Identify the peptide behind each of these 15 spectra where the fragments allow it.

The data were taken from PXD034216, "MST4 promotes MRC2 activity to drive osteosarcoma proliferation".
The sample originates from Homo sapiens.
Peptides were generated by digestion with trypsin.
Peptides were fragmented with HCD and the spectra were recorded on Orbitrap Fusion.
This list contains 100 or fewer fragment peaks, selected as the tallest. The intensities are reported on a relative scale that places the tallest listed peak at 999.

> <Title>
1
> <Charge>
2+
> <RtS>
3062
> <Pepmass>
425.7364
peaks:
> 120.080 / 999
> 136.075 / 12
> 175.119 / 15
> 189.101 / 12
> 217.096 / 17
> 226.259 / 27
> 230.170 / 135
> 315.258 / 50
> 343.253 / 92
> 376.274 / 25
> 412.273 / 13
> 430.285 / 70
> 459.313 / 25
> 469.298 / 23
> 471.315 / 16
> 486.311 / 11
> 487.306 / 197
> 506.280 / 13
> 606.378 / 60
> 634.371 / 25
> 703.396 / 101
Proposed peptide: no reliable match

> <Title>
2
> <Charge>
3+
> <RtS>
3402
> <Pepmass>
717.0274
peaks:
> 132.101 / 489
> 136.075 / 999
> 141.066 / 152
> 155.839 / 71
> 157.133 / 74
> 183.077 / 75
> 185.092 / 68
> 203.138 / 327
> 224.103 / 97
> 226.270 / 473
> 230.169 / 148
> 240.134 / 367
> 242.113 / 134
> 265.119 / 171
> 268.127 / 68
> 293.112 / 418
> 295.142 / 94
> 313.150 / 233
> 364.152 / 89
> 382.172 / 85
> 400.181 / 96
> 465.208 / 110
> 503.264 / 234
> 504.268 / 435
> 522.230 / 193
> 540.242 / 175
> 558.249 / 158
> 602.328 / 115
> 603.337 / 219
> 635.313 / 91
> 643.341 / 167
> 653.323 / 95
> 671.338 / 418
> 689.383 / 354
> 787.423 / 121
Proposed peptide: no peptide assigned

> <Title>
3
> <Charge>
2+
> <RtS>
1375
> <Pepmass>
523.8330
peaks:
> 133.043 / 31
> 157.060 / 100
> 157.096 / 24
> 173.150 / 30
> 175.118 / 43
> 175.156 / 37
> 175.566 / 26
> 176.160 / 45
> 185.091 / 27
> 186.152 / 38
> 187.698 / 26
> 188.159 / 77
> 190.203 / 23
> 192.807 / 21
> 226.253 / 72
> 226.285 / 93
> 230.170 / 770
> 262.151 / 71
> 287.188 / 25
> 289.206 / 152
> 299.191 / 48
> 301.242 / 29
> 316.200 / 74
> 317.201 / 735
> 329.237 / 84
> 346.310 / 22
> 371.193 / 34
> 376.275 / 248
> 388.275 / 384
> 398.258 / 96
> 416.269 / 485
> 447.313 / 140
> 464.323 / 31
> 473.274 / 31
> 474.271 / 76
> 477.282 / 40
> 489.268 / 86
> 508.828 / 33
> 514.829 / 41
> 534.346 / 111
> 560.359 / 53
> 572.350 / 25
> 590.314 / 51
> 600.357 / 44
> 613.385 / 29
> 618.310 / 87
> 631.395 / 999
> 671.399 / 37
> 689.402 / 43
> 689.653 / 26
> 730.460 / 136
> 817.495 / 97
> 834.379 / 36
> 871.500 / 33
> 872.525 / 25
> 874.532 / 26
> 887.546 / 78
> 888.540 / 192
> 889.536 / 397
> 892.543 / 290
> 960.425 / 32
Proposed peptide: unassigned

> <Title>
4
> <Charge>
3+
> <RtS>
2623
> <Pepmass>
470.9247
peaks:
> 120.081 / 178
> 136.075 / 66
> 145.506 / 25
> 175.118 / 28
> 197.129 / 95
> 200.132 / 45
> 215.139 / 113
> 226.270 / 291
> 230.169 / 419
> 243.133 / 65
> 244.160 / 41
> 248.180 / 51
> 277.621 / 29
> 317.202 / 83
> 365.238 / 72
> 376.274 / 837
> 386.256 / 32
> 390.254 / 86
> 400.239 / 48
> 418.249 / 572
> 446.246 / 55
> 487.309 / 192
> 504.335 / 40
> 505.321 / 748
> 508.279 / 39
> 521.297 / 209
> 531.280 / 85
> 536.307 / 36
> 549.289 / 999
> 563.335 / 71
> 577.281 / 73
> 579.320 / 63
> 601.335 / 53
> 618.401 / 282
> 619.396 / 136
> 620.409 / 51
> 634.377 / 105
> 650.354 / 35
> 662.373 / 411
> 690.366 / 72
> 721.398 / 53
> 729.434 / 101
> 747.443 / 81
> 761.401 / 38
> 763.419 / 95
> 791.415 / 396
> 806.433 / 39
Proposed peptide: [TMT6plex]-DTMLAAAAVYR - 65%
What each peak is:
imm(Y): 136.075
y1: 175.118
tag ion: 230.169
a1: 317.202
a2: 418.249
b2: 446.246
y4: 508.279
a3: 549.289
b3: 577.281
y5: 579.320
y6: 650.354
a4: 662.373
b4: 690.366
y7: 721.398
b5: 761.401

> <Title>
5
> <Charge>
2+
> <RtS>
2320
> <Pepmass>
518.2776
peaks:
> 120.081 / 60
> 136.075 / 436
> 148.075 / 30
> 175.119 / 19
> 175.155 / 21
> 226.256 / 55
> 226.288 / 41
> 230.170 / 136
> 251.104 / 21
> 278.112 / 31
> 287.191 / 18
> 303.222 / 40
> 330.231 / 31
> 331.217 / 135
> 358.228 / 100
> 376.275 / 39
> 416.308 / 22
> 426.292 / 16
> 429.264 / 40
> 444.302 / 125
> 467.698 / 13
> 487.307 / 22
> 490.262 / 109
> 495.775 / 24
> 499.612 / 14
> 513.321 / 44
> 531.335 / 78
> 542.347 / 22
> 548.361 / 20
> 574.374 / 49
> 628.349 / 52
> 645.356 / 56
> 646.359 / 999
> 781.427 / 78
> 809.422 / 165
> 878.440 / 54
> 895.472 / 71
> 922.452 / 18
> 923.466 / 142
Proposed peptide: no reliable match

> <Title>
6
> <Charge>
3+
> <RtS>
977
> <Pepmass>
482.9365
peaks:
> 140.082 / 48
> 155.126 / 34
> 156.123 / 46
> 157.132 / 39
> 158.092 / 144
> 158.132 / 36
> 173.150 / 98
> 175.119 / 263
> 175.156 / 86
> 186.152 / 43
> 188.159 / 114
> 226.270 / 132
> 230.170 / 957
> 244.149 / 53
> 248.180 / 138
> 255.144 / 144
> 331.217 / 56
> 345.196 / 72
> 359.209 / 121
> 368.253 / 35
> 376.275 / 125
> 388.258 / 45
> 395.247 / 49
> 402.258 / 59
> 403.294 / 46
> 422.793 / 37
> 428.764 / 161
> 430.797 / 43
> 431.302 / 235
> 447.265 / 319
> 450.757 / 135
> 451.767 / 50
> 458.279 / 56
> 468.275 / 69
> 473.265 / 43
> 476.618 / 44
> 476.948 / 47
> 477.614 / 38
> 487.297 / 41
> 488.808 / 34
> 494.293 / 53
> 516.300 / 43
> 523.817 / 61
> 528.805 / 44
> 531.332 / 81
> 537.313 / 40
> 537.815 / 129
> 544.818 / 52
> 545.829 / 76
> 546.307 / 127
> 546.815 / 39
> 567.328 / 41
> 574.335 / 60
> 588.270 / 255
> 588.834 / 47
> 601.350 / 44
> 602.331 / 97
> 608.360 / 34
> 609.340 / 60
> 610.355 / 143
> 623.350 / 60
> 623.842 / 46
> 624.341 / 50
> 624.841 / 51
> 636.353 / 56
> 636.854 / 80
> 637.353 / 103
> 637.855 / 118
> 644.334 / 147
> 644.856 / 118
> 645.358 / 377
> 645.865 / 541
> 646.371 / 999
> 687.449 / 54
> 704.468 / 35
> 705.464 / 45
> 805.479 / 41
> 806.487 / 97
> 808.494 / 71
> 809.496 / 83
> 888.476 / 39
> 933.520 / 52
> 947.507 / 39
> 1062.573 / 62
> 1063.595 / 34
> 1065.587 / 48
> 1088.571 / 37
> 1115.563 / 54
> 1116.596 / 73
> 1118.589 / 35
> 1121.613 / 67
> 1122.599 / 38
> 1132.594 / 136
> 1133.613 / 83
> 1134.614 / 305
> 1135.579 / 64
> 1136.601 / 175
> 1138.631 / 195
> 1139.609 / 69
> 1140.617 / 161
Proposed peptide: unidentified

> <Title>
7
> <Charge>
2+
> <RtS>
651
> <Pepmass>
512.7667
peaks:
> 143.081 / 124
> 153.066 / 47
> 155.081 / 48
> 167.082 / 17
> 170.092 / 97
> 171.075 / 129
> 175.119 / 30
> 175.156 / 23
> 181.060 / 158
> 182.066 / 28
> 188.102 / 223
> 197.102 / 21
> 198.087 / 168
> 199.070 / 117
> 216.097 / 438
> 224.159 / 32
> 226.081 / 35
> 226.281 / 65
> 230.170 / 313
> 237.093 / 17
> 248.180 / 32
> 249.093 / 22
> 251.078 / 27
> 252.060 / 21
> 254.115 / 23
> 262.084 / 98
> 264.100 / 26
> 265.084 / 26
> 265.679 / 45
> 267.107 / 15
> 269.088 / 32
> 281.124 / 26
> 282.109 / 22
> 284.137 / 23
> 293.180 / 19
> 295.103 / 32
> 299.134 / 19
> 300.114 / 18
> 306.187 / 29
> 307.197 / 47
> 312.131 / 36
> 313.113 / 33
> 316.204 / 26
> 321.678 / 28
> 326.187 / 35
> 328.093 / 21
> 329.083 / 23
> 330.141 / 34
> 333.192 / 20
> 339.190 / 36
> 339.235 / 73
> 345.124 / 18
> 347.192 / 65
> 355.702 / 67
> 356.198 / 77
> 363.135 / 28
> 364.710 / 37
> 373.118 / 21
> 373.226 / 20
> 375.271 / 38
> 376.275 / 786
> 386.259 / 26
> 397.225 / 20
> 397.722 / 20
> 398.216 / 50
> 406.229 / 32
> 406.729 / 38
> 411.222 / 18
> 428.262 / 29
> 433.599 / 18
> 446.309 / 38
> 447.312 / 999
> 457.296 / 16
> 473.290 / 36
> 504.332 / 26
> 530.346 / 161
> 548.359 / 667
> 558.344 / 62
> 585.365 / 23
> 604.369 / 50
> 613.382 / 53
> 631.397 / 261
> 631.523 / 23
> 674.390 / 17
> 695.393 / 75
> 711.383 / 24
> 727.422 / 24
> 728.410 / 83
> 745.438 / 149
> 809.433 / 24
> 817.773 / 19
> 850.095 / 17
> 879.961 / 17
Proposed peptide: unassigned

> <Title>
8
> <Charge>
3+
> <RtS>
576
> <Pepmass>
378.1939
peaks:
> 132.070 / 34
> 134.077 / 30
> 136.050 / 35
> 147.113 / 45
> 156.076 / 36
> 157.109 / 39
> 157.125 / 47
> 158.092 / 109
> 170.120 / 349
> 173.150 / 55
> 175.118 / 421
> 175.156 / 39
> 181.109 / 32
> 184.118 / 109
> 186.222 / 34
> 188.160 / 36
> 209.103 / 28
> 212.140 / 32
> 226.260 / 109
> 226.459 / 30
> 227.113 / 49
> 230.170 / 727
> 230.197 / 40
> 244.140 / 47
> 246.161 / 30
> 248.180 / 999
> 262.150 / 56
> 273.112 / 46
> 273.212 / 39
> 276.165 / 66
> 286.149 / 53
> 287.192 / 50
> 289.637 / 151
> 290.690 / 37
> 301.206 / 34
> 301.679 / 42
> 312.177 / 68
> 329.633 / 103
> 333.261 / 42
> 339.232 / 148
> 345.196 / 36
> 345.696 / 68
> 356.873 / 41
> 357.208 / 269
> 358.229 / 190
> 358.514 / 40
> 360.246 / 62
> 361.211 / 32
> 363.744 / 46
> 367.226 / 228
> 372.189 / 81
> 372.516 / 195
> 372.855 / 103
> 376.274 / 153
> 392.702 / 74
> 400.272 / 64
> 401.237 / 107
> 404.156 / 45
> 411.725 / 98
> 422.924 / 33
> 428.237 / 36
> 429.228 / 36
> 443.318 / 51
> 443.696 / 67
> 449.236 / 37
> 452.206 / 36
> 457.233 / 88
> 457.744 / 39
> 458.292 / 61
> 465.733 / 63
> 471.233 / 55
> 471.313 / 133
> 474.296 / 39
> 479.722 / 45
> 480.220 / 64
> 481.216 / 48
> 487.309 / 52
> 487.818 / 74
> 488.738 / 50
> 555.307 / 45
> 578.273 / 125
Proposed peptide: [TMT6plex]-MGC[Carbamidomethyl]RHSR - 25%
What each peak is:
y1-H2O: 157.109
y1-NH3: 158.092
y1: 175.118
tag ion: 230.170
y2-H2O: 244.140
y2: 262.150
b1: 361.211
p-H2O^3: 372.189
p-NH3^3: 372.516
b6^2: 479.722
y4: 555.307
b3: 578.273

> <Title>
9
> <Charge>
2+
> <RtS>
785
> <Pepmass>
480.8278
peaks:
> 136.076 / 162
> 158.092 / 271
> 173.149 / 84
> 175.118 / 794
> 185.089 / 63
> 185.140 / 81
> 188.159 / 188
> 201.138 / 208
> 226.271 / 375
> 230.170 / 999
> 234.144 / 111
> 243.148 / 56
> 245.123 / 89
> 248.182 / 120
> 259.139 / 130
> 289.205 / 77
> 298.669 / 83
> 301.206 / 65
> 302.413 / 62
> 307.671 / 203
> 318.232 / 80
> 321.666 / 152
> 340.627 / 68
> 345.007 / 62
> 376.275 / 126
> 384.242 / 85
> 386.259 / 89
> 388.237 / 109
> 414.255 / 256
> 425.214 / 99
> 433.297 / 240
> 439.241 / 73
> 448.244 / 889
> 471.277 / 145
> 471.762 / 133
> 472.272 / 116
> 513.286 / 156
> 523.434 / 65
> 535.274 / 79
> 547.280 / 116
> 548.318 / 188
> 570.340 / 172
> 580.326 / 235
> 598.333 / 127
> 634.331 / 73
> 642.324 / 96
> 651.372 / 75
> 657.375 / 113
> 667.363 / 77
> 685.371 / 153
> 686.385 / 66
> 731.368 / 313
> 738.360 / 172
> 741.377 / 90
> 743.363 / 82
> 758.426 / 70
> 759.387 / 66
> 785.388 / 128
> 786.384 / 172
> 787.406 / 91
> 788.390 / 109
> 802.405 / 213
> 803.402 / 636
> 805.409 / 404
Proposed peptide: no peptide assigned

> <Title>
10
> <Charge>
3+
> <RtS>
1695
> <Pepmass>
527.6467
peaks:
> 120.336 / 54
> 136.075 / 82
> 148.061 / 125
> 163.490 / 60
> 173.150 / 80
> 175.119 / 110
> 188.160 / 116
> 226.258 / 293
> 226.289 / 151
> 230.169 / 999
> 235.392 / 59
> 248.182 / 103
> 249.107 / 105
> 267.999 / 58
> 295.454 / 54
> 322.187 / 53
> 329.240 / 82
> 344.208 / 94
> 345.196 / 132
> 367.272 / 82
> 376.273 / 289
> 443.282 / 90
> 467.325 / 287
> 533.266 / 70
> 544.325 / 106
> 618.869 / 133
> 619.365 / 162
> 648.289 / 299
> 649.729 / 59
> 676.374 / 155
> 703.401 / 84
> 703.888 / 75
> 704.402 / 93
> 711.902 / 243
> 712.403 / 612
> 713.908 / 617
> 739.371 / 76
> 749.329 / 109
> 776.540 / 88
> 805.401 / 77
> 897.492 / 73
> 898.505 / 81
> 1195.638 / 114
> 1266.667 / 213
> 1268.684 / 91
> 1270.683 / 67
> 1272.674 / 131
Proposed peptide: [TMT6plex]-DGMDTVK[TMT6plex]K[TMT6plex] - 90%
What each peak is:
tag ion: 230.169
b1: 345.196
y2^2: 367.272
y1: 376.273
y4^2: 467.325
b3: 533.266
y7^2: 618.869
b4: 648.289
b5: 749.329

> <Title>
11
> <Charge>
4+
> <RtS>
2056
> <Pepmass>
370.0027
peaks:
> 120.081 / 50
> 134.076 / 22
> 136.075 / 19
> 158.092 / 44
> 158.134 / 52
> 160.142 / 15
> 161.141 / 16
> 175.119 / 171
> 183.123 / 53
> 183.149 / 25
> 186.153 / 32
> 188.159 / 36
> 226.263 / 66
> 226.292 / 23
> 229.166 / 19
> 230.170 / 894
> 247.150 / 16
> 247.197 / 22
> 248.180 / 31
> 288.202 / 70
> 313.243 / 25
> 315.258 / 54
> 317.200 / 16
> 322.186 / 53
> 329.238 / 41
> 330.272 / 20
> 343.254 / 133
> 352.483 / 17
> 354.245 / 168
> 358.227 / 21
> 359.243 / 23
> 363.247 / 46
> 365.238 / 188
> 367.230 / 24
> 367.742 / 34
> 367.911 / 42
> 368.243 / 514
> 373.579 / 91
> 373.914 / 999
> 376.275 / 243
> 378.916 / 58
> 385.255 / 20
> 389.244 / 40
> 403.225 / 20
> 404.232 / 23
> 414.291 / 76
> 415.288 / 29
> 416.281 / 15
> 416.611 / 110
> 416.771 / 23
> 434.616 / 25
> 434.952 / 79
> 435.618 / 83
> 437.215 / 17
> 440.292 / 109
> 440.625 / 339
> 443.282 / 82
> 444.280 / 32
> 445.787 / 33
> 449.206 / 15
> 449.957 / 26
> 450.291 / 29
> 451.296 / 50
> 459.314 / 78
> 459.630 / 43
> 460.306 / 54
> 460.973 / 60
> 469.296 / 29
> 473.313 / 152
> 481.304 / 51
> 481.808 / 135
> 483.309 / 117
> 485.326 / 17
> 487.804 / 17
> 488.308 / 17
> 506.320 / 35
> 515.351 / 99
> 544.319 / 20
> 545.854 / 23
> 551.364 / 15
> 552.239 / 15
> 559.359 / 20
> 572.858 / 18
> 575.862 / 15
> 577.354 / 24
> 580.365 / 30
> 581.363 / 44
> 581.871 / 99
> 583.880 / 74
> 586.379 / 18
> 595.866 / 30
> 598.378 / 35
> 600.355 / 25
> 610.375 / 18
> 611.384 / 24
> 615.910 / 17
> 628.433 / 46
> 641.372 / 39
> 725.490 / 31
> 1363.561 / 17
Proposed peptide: unidentified

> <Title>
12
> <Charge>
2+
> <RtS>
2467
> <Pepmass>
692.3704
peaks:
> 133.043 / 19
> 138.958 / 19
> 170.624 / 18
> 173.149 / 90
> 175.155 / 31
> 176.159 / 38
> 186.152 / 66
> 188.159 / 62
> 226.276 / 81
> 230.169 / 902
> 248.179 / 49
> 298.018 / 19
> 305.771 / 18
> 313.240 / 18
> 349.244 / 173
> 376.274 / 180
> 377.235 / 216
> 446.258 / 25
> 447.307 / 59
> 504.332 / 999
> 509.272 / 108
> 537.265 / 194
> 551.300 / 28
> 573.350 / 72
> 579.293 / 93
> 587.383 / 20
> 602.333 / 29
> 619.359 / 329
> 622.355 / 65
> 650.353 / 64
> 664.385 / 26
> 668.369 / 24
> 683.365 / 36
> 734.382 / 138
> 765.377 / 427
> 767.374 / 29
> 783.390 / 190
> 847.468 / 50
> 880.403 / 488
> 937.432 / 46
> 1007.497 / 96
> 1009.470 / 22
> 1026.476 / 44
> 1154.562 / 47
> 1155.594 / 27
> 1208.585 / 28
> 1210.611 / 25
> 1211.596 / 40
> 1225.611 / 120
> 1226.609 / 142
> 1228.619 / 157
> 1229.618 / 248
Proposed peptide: no reliable match

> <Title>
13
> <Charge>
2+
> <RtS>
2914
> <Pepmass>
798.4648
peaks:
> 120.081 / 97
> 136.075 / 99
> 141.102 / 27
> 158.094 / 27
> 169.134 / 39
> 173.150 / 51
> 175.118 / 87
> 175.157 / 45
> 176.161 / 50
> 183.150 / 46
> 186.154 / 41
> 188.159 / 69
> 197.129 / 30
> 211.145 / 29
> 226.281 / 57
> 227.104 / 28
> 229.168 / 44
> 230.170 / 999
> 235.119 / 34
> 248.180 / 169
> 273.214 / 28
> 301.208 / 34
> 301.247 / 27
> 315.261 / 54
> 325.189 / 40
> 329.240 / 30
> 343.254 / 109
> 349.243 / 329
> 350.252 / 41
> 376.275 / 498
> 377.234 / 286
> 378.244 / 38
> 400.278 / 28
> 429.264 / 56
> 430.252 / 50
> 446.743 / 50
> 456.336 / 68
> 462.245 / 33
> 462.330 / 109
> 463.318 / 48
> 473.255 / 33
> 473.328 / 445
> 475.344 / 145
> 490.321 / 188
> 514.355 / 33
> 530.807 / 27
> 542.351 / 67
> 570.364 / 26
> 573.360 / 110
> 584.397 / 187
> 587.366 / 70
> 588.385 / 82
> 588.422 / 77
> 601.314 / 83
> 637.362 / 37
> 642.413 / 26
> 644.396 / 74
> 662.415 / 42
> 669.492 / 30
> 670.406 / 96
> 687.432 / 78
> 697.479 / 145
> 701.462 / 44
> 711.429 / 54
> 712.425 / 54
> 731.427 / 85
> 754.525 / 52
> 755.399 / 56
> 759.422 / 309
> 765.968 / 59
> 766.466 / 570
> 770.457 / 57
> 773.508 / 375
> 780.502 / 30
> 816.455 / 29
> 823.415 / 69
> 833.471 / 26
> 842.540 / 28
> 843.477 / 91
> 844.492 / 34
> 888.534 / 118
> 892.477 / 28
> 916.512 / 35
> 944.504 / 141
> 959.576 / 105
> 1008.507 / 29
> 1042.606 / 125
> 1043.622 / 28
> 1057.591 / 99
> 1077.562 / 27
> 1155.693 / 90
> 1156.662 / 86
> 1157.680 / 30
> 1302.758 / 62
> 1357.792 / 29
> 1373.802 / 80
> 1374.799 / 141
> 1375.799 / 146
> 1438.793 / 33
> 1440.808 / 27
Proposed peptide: none found

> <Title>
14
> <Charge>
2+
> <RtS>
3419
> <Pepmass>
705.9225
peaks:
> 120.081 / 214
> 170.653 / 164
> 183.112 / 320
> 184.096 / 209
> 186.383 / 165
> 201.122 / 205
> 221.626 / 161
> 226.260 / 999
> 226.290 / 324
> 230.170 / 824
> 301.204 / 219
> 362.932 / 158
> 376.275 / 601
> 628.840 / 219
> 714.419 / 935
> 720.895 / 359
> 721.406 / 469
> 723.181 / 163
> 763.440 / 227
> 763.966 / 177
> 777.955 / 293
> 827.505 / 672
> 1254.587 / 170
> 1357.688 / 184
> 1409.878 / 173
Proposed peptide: none found

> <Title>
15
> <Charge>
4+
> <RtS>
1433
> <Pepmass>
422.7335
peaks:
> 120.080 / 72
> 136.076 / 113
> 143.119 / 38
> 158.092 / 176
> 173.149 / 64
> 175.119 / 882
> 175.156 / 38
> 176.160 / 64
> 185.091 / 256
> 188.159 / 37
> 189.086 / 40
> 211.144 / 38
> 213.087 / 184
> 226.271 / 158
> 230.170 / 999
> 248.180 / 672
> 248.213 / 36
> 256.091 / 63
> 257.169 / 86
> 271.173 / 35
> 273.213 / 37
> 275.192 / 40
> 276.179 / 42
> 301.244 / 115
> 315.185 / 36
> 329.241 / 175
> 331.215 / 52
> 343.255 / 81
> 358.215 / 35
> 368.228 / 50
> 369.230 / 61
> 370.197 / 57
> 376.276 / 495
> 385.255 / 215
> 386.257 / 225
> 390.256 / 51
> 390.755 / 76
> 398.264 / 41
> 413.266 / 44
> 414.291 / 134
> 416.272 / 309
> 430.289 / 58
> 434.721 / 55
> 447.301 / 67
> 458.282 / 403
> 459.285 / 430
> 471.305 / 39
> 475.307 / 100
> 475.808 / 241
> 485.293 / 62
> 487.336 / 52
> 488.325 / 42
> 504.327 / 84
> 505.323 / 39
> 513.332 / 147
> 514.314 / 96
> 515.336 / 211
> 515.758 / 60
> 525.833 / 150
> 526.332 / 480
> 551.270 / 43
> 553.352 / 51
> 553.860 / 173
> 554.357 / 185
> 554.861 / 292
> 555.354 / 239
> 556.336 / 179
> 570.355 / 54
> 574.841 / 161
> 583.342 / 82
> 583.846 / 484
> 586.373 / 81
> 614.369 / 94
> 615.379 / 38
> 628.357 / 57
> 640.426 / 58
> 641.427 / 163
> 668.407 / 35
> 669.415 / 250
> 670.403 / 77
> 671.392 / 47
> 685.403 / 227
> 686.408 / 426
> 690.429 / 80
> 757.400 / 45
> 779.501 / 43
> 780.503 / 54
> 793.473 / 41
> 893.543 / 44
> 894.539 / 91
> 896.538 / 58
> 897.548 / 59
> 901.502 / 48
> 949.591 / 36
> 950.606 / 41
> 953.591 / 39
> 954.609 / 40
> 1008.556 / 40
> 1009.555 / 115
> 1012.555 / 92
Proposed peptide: unidentified